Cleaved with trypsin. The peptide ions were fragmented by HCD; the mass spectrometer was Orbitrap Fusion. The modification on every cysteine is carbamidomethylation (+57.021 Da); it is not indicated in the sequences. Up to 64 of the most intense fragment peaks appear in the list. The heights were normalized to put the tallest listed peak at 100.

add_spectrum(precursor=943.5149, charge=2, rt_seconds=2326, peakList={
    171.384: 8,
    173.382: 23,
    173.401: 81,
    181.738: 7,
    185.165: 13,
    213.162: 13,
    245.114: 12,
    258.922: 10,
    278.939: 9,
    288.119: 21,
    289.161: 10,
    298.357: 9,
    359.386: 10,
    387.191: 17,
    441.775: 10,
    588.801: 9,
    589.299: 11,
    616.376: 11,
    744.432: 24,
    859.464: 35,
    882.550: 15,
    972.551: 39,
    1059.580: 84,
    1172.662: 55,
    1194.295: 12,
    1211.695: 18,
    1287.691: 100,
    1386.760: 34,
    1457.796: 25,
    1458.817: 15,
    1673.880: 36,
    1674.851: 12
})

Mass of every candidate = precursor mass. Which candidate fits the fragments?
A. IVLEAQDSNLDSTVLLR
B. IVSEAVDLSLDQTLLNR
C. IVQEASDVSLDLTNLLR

B fits best. Matching b and y ions: 2 for A, 12 for B and 3 for C.

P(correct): 0.99
What each peak is: [(185.165, "a2"), (213.162, "b2"), (288.119, "SEA internal"), (289.161, "y2"), (616.376, "y5"), (744.432, "y6"), (859.464, "y7"), (972.551, "y8"), (1059.580, "y9"), (1172.662, "y10"), (1287.691, "y11"), (1386.760, "y12"), (1457.796, "y13"), (1673.880, "y15")]